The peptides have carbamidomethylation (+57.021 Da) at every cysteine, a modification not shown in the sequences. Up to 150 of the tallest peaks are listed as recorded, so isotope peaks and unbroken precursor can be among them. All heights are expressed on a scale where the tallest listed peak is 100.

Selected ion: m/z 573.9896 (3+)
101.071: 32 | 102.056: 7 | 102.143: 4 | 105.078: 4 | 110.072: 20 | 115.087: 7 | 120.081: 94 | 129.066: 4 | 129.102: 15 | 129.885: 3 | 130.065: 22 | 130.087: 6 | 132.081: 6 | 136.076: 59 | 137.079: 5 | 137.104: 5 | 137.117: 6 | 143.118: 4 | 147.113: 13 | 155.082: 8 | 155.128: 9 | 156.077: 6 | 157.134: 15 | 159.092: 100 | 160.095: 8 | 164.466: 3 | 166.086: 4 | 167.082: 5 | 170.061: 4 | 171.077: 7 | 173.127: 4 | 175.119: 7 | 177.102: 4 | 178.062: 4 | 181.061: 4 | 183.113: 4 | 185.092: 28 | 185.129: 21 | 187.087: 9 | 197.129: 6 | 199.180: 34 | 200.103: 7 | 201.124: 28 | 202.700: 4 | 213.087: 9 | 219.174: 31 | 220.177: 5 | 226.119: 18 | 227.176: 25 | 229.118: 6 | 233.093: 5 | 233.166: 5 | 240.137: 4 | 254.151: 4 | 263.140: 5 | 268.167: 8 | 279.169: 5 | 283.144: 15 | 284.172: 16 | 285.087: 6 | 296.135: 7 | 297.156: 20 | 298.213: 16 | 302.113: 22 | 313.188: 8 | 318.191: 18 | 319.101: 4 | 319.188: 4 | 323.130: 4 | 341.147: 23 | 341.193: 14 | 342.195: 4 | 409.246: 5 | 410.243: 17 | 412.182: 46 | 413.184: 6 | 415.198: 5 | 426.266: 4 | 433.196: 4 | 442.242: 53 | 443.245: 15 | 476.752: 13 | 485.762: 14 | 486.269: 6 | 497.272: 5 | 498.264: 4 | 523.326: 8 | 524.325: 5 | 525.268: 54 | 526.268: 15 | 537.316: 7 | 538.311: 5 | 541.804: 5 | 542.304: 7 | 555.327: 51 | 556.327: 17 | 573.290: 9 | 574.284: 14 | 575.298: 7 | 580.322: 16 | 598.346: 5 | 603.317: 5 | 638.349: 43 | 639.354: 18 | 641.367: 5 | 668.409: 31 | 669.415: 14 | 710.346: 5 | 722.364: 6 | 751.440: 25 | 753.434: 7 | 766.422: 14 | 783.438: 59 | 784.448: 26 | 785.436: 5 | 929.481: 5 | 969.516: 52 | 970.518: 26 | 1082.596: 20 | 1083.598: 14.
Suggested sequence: DPQAIIIWDILTGHK
Match confidence: 98%
Next best: none found
Modified residues: none
Monoisotopic mass: 1718.9356 Da
Precursor error: +6.6 ppm
Bond coverage: 13 of 14
Source protein: Eukaryotic translation initiation factor 3 subunit B (EIF3B, P55884)
Protein's organism: Homo sapiens
Precursor neutral mass: 1718.947 Da
Stretches of unproven order: D1-P2
Assignments:
101.071,immonium Q
110.072,immonium H
129.102,y1-H2O
130.087,y1-NH3
147.113,y1
157.134,AI-CO internal
159.092,immonium W
160.095,immonium W isotope
185.092,a2
185.129,AI internal
199.180,II-CO internal
200.103,QA internal
201.124,DI-CO internal
213.087,b2
226.119,PQ internal
227.176,II internal
229.118,DI internal
284.172,y2
296.135,TGH internal
297.156,PQA internal
298.213,AII internal
302.113,WD internal
313.188,QAI internal
341.147,b3
341.193,y3
342.195,y3 isotope
410.243,PQAI internal
412.182,b4
413.184,b4 isotope
415.198,IWD internal
442.242,y4
443.245,y4 isotope
476.752,y8-NH3++
497.272,a5
523.326,PQAII internal
524.325,PQAII internal isotope
525.268,b5
526.268,b5 isotope
537.316,y5-H2O
541.804,y9++
542.304,y9++ isotope
555.327,y5
556.327,y5 isotope
598.346,y10++
638.349,b6
639.354,b6 isotope
668.409,y6
669.415,y6 isotope
751.440,b7
783.438,y7
784.448,y7 isotope
969.516,y8
970.518,y8 isotope
1082.596,y9
1083.598,y9 isotope

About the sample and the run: This one is from Homo sapiens. Method used for fragmentation: HCD.